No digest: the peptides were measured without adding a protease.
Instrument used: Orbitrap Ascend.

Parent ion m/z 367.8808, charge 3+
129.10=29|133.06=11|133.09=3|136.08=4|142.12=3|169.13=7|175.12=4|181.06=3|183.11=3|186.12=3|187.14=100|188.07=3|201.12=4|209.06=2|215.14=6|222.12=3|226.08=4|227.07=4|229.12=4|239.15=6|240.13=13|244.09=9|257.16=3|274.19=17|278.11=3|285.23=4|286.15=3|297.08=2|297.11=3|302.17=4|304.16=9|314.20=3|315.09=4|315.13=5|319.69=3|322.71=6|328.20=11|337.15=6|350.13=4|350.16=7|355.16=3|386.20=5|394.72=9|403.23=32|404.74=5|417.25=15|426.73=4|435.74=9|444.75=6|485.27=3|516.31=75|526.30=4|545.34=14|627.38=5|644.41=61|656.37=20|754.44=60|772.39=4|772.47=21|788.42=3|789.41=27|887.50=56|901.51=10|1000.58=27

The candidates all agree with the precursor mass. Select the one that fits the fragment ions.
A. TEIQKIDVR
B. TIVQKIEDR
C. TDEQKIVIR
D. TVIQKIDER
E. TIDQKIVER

E, namely TIDQKIVER.

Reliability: 99%
Identified fragments:
y1: 175.12
a2: 187.14
int. ID-CO: 201.12
b2: 215.14
int. ID: 229.12
int. DQ: 244.09
int. QK: 257.16
y2-H2O: 286.15
a3: 302.17
y2: 304.16
y5-NH3(2+): 314.20
y5(2+): 322.71
y3-NH3: 386.20
y3: 403.23
y7-NH3(2+): 435.74
int. IDQK: 485.27
y4: 516.31
y5-NH3: 627.38
y5: 644.41
y6: 772.47
y7: 887.50
y8: 1000.58